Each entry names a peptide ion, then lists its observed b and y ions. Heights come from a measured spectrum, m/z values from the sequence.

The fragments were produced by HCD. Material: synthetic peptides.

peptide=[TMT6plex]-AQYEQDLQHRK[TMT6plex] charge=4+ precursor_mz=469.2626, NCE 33
(266.6920, 200) y2++, (301.2073, 1899) b1, (304.1977, 200) y5+++
(335.2215, 700) y3++, (342.5400, 100) y6+++, (376.2757, 700) y1
(399.2508, 1300) y4++, (429.2659, 9302) b2, (455.7928, 3999) y5++
(513.3063, 6499) y6++, (577.3356, 10000) y7++, (592.3292, 4600) b3
(641.8569, 3000) y8++, (721.3718, 1200) b4, (723.3885, 500) y9++

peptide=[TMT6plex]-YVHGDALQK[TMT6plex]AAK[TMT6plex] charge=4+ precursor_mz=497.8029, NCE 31
(315.1841, 4500) b3++, (343.6948, 1300) b4++, (372.9217, 300) y6+++
(376.2757, 1400) y1, (393.2336, 700) b1, (401.2083, 7798) b5++
(436.7268, 7100) b6++, (438.3076, 4399) y4++, (447.3128, 1600) y2
(490.9538, 2100) b9+++, (492.3019, 4500) b2, (499.6365, 1400) y10+++
(502.3369, 10000) y5++, (514.6329, 1200) b10+++, (518.3500, 2500) y3
(538.3119, 400) b11+++, (557.2982, 700) b8++, (558.8789, 4199) y6++
(594.3975, 4600) y7++, (629.3608, 900) b3, (651.9109, 3101) y8++
(680.4216, 7700) y9++, (872.4464, 500) b6

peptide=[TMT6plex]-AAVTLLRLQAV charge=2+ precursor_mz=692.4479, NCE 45
(118.0863, 1200) y1, (189.1234, 600) y2, (301.2073, 7300) b1
(372.2444, 8198) b2, (430.2660, 100) y4, (471.3128, 6401) b3
(477.8185, 1899) b7++, (534.3605, 200) b8++, (572.3605, 10000) b4
(586.3671, 900) y5, (598.3898, 700) b9++, (685.4446, 7100) b5
(699.4512, 600) y6, (798.5287, 2200) b6, (812.5353, 700) y7
(913.5829, 1500) y8, (1012.6514, 800) y9, (1083.6885, 1500) y10

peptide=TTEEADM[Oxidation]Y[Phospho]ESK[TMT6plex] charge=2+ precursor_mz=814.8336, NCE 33
(203.1026, 2300) b2, (332.1452, 1600) b3, (376.2757, 5000) y1
(461.1878, 2300) b4, (463.3078, 10000) y2, (491.7113, 2600) y5++
(532.2249, 700) b5, (549.2248, 1400) y6++, (584.7433, 1801) y7++
(592.3503, 8101) y3, (647.2519, 800) b6, (835.3800, 6401) y4
(982.4154, 3101) y5, (1097.4424, 4299) y6, (1168.4795, 2700) y7
(1297.5221, 600) y8

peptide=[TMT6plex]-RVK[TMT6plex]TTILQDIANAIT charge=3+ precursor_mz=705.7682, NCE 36
(120.0655, 300) y1, (233.1496, 700) y2, (579.3922, 600) b6++
(635.9342, 700) b7++, (699.9635, 1000) b8++, (757.4769, 10000) b9++
(814.0190, 3101) b10++, (849.5375, 3999) b11++, (906.5590, 6001) b12++
(942.0776, 2200) b13++

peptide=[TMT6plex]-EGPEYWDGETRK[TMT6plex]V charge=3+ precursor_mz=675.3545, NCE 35
(359.2128, 1801) b1, (366.7501, 3501) y4++, (416.2343, 1100) b2
(459.7821, 10000) y6++, (475.3441, 1100) y2, (517.2956, 300) y7++
(610.3353, 200) y8++, (642.3297, 3501) b4, (691.8669, 800) y9++
(732.4929, 200) y4, (775.3597, 200) b11++, (804.9146, 400) y11++
(805.3929, 2200) b5, (833.4254, 900) y12++, (918.5570, 600) y6
(991.4723, 200) b6, (1033.5840, 200) y7, (1106.4993, 2100) b7
(1163.5206, 100) b8, (1219.6632, 100) y8, (1292.5632, 200) b9

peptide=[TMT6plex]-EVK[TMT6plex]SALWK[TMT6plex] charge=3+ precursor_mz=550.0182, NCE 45
(359.2128, 8701) b1, (376.2757, 10000) y1, (451.7892, 3101) b4++
(458.2812, 3501) b2, (487.3078, 5601) b5++, (543.8498, 2500) b6++
(562.3550, 7598) y2, (595.8867, 800) y6++, (636.8895, 400) b7++
(645.4209, 1700) y7++, (675.4391, 3101) y3, (746.4763, 7100) y4
(833.5082, 3401) y5, (902.5712, 2000) b4, (973.6083, 1400) b5
(1086.6923, 900) b6

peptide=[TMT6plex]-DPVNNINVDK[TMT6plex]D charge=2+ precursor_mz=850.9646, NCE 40
(345.1971, 10000) b1, (442.2499, 1200) b2, (491.3027, 5000) y2
(541.3184, 1000) b3, (606.3297, 1400) y3, (655.3613, 1100) b4
(705.3980, 800) y4, (769.4042, 1899) b5, (819.4410, 1600) y5
(882.4882, 600) b6, (932.5250, 500) y6, (996.5312, 600) b7
(1046.5680, 300) y7, (1095.5996, 100) b8, (1160.6108, 300) y8
(1210.6266, 400) b9, (1356.7321, 700) y10

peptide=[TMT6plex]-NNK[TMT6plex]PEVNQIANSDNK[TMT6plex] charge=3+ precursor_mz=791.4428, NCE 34
(344.2131, 500) b1, (376.2757, 1000) y1, (408.2606, 1700) b3++
(456.7870, 100) b4++, (458.2561, 500) b2, (490.3187, 3701) y2
(521.3083, 3601) b5++, (570.8425, 1500) b6++, (605.3456, 1100) y3
(627.8640, 3701) b7++, (691.8932, 10000) b8++, (692.3776, 6899) y4
(748.4353, 4500) b9++, (779.4072, 200) y12++, (783.9539, 2600) b10++
(806.4205, 2800) y5, (815.5140, 1000) b3, (840.9753, 1100) b11++
(877.4577, 5298) y6, (884.4913, 500) b12++, (942.0048, 1100) b13++
(958.0361, 200) y13++, (990.5417, 1300) y7, (999.0262, 200) b14++
(1015.0576, 300) y14++, (1041.6094, 200) b5, (1118.6003, 400) y8
(1140.6777, 300) b6, (1232.6432, 600) y9, (1254.7207, 300) b7
(1331.7117, 200) y10, (1382.7792, 300) b8, (1557.8070, 300) y12

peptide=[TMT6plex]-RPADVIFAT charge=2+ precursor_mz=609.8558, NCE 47
(120.0655, 600) y1, (191.1026, 200) y2, (335.1977, 10000) b4++
(384.7319, 1000) b5++, (386.2713, 900) b1, (441.2740, 400) b6++
(554.3612, 200) b3, (669.3881, 5498) b4, (768.4565, 1500) b5
(881.5406, 400) b6